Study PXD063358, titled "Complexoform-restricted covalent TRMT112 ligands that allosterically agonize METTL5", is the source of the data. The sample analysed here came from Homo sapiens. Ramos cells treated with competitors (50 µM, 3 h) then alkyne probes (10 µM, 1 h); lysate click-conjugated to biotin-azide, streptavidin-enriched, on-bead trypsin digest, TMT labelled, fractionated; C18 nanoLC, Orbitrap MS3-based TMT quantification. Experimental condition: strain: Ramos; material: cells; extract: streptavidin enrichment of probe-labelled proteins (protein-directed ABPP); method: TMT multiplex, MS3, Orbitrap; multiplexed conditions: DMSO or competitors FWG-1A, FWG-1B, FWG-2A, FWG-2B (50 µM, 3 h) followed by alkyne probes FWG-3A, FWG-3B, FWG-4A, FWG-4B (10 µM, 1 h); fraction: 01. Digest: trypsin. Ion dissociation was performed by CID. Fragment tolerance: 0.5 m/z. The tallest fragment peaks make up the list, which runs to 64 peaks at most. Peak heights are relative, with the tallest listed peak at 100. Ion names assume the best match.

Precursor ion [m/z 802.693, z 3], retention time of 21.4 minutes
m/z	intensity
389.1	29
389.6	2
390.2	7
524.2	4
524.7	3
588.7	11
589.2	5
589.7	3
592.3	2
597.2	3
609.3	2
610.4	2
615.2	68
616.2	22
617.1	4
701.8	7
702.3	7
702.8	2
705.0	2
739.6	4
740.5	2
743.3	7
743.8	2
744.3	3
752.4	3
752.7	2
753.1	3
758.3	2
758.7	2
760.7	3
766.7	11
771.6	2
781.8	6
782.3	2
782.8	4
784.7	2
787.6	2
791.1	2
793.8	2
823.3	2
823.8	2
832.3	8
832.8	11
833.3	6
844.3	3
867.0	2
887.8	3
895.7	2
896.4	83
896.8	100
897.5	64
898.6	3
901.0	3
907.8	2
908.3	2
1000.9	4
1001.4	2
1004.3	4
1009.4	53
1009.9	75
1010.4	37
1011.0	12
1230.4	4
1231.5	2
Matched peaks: [(389.1, "y4+"), (615.2, "y6+ +PE"), (743.3, "y7+ +Q"), (844.3, "y8+ +T"), (1004.3, "y9+ +C[+57.0215]"), (1230.4, "y11+ +PE"), (592.3, "b3+ +[+304.2071]-SAE"), (524.2, "b7++"), (588.7, "b8++ +E"), (701.8, "b10++ +PE"), (781.8, "b11++ +C[+57.0215]"), (832.8, "b12++ +T"), (896.8, "b13++ +Q"), (1009.9, "b15++ +PE"), (597.2, "y6-H2O+"), (616.2, "y6+ isotope"), (1231.5, "y11+ isotope")]
Interpretation: [+304.2071]-SAEPSDREPEC[+57.0215]TQPEPTGD
Confidence: 99%
Calculated monoisotopic mass: 2405.0614 Da
Matched intensity: 48%
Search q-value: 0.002
Measured neutral mass: 2405.057 Da